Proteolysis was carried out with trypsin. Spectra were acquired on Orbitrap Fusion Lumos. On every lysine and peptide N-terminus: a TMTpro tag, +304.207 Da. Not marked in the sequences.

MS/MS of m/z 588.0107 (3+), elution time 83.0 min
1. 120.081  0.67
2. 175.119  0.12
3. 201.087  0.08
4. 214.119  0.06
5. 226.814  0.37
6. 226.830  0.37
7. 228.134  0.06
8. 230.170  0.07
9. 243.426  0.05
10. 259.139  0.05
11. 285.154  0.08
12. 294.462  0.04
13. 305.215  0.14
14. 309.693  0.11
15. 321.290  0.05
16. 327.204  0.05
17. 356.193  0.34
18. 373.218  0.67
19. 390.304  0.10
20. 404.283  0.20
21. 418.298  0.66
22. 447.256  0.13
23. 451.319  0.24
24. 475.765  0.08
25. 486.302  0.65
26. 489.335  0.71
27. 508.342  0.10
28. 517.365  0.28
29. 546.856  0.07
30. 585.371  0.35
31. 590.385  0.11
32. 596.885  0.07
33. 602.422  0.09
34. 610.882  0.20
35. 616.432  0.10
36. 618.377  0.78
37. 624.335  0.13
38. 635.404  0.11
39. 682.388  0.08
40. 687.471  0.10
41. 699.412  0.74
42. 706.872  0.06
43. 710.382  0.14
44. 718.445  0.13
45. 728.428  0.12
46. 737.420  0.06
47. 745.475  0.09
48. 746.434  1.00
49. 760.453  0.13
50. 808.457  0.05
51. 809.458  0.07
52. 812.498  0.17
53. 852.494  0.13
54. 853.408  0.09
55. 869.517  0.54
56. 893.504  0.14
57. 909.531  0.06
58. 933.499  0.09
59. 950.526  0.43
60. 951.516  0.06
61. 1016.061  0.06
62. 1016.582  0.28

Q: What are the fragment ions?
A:
mz,ion
120.08,immonium F
175.12,y1
201.09,int. AE
214.12,int. NV
228.13,int. LN
259.14,y2-NH3
285.15,int. GLN
305.22,intact tag
327.20,int. LNV
356.19,y3-NH3
373.22,y3
390.30,a1
418.30,b1
486.30,y4
489.34,b2
585.37,y5
590.39,a3
618.38,b3
682.39,y6-NH3
699.41,y6
718.45,a4
728.43,b4-H2O
746.43,b4
812.50,y7
852.49,y8-NH3
869.52,y8
893.50,b5
933.50,b6-NH3
950.53,b6
1016.58,y9

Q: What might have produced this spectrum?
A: IAEQFGLNVLPTR
Certainty: very high